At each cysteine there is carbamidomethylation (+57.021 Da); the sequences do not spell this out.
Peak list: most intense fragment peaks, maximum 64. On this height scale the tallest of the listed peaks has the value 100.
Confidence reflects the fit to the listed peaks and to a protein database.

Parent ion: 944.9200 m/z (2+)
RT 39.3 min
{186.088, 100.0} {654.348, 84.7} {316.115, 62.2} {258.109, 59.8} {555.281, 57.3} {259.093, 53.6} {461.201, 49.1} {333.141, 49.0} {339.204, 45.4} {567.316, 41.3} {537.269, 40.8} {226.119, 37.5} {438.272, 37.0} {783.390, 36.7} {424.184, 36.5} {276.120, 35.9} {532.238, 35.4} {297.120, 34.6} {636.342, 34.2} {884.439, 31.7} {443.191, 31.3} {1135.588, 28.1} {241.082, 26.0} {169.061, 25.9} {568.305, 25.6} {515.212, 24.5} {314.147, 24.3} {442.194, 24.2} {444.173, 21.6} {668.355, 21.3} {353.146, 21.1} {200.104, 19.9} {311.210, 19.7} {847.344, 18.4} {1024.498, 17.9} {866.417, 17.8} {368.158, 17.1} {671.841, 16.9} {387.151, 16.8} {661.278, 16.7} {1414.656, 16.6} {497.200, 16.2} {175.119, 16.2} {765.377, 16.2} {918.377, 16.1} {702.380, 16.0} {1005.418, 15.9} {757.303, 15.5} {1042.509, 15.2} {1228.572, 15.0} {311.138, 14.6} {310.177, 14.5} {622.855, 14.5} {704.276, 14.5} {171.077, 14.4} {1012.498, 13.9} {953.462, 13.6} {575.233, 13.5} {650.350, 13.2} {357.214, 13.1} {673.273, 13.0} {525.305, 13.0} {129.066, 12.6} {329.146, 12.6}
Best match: ESPGALVETSAGEEAQGQE [99%]
Mods: none; Share of listed intensity explained: 74%; Cleavages seen: 12 of 18; Neutral mass: 1887.825 Da; Stretches of unproven order: E1-A5, G12-E13, Q18-E19
Annotation: y2 +QE (276.120), y3 +G (333.141), y4 +Q (461.201), y5 +A (532.238), y6 +E (661.278), y8 +GE (847.344), y9 +A (918.377), y10 +S (1005.418), b5 (442.194), b6 +L (555.281), b7 +V (654.348), b8 +E (783.390), b9 +T (884.439), b11 +SA (1042.509), b13 +GE (1228.572), y2-H2O (258.109), y2-NH3 (259.093), y3-NH3 (316.115), y4-H2O (443.191), y4-NH3 (444.173), y5-NH3 (515.212), b4-H2O (353.146), b5-H2O (424.184), b6-H2O (537.269), b7-H2O (636.342), b8-H2O (765.377), b10-H2O (953.462), b11-H2O (1024.498), int GA (129.066), int QG (186.088), int AQ (200.104), int PGA (226.119), int EAQ-H2O (311.138), int QGQ (314.147), int EAQ (329.146), int PGAL (339.204), int AGEE (387.151), int PGALV (438.272), int PGALVE (567.316)

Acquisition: Species sampled: Homo sapiens. Precursor fragmentation: HCD.